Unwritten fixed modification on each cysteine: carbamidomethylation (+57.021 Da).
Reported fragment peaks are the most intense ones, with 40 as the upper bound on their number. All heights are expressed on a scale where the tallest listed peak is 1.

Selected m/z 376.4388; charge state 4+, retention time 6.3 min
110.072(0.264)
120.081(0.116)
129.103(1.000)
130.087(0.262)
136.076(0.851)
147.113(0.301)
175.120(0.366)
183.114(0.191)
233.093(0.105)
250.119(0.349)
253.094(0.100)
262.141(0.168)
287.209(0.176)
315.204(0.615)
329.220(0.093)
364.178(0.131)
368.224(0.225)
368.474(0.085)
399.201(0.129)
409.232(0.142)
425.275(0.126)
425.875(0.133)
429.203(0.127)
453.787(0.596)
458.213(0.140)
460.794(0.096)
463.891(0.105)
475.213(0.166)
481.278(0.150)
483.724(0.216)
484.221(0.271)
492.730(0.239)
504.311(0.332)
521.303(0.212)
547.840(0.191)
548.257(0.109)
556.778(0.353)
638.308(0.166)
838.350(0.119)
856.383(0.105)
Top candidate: LNYKQEGRDHDK (99%)
Modifications: none; Monoisotopic mass: 1501.7274 Da; Organism: Homo sapiens; Neutral mass: 1501.726 Da; Order taken from the database: G7-D9
Fragment matches:
* 129.103 = y1-H2O
* 136.076 = Y immonium
* 556.778 = y9 2+
* 147.113 = y1
* 484.221 = y8-NH3 2+
* 110.072 = H immonium
* 130.087 = y1-NH3
* 492.730 = y8 2+
* 483.724 = y8-H2O 2+
* 262.141 = y2
* 638.308 = y10 2+
* 425.875 = y10 3+
* 364.178 = y6 2+
* 399.201 = y3
* 548.257 = y9-NH3 2+
* 463.891 = y11 3+
* 856.383 = y7

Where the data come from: The sample was prepared from Homo sapiens. Experimental condition: material: ejaculated spermatozoa. Fragmentation was done with HCD.